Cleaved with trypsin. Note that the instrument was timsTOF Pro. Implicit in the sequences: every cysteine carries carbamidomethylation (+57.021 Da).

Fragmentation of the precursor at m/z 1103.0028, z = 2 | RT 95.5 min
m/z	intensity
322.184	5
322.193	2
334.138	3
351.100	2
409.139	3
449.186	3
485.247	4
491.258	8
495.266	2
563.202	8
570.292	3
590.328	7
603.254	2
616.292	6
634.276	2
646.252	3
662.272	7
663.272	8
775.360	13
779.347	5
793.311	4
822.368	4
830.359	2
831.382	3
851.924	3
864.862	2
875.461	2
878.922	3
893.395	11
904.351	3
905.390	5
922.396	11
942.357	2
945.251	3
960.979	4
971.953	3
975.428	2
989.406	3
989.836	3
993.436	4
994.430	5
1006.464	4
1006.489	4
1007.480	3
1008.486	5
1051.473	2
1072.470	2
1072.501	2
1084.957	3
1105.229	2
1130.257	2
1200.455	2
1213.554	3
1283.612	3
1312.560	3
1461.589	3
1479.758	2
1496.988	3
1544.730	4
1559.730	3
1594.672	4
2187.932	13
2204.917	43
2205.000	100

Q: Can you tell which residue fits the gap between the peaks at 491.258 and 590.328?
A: The spacing of 99.070 matches valine (V), whose residue mass is 99.068.

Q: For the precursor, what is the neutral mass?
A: 2203.991 Da. Working: subtract the proton mass 1.00728 from the m/z, then multiply by 2.

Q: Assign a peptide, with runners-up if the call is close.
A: DFADNVLM[Oxidation]AGDYMGVVTGWK 99%

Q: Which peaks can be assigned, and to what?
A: b3 at 334.138; y4 at 491.258; b5 at 563.202; y5 at 590.328; b6 at 662.272; b7 at 775.360; y16(2+) at 878.922; b8 at 922.396; y18(2+) at 971.953; b9-H2O at 975.428; b9 at 993.436; y12 at 1283.612; p at 2205.000

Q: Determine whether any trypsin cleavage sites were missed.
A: None.